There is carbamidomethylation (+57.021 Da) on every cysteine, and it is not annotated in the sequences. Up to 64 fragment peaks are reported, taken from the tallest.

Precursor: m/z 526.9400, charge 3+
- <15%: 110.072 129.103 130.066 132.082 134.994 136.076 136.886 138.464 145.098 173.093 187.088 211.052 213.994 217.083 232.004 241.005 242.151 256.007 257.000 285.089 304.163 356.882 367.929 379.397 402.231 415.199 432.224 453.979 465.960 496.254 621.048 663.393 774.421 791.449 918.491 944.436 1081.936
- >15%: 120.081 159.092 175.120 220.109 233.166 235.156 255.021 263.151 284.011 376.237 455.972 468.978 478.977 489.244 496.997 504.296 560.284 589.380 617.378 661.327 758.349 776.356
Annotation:
* 120.081 = immonium F
* 145.098 = internal TA-CO
* 159.092 = immonium W
* 173.093 = internal TA
* 175.120 = y1+
* 217.083 = internal DT
* 304.163 = y2+
* 402.231 = b6++
* 415.199 = y3-NH3+
* 432.224 = y3+
* 489.244 = y4+
* 560.284 = y5+
* 617.378 = b5+
* 661.327 = y6+
* 758.349 = y7-H2O+
* 776.356 = y7+
* 918.491 = b7+
* 944.436 = y8-H2O+
Call: VKFEIWDTAGQER (confidence 0.99)
Calculated mass: 1577.7838 Da; Residues the ladder does not order: V1-I5

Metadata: The sample analysed here came from Homo sapiens. The experiment used HCD for fragmentation.